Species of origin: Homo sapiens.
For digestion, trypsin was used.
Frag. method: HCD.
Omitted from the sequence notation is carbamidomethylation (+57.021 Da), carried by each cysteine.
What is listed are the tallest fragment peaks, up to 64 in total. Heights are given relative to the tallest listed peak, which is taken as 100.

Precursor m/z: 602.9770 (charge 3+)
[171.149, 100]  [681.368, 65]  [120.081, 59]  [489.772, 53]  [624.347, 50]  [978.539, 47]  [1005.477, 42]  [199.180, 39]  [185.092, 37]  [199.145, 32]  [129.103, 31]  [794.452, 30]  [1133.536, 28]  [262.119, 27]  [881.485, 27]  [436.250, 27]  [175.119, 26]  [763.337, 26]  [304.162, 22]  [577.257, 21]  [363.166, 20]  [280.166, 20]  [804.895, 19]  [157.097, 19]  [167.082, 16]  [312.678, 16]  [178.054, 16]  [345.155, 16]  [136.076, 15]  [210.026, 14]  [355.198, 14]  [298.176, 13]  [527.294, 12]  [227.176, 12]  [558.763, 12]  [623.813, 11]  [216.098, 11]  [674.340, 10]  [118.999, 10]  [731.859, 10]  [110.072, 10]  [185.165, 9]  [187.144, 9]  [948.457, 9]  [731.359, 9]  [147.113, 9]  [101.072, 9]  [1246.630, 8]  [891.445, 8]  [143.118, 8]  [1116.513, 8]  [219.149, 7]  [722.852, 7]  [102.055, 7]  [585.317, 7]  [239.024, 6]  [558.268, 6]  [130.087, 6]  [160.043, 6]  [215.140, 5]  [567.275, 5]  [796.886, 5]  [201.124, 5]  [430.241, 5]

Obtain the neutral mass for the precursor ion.
1805.909 Da, the result of (m/z minus 1.00728) times 3.

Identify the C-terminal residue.
Arginine (R).

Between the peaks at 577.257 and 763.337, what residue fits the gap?
Taking the difference yields 186.080, in agreement with tryptophan (W), residue mass 186.079.

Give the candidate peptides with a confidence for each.
VVFNTLQGGKWGSEER (prob. 99%)

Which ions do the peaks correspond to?
y1 (175.12); y2 (304.16); y5 (577.26); y6 (763.34); y8 (948.46); y9 (1005.48); y10 (1133.54); y10++ (567.28); y11 (1246.63); y11++ (623.81); y12++ (674.34); y13++ (731.36); y14++ (804.90); b2 (199.15); y10-NH3 (1116.51); y10-H2O++ (558.27); y10-NH3++ (558.76); y13-NH3++ (722.85); a2 (171.15); internal FNT-H2O (345.16); internal FNT (363.17); immonium Q (101.07); immonium E (102.06); immonium F (120.08); y13++ isotope (731.86)